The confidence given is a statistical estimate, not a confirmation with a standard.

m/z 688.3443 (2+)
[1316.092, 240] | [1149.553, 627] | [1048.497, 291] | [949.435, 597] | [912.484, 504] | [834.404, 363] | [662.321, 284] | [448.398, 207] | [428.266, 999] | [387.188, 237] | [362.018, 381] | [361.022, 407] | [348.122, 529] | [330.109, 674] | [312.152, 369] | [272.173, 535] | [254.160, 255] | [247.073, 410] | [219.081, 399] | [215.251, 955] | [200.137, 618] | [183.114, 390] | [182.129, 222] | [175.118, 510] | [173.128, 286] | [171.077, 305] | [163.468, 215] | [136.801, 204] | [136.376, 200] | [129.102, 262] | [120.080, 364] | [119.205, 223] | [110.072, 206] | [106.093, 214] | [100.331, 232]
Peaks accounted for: y3 at 428.27; b3-H2O at 330.11; y2 at 272.17; b3 at 348.12; y1 at 175.12; y7-NH3 at 912.48; b2 at 247.07; a2 at 219.08; y2-H2O at 254.16
Match: DMTVC[Carbamidomethyl]ILDRPR (near certain, 99%)
Explained intensity: 35%
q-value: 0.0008
Measured neutral mass: 1374.674 Da
Another precursor seems to contribute: QVTVDTAVLC[Carbamidomethyl]DR/2 at m/z 688.85, with y5 at 662.32; y7 at 834.40; y8 at 949.44; y9 at 1048.50; y10 at 1149.55

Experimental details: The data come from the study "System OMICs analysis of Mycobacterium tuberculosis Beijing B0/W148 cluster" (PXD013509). The sample material stems from Mycobacterium tuberculosis. Conditions of this sample: material: cells; medium: Middlebrook 7H9 with OADC; extract: whole-cell lysate, in-gel trypsin digest. Cleavage enzyme: trypsin. Acquired on Q Exactive.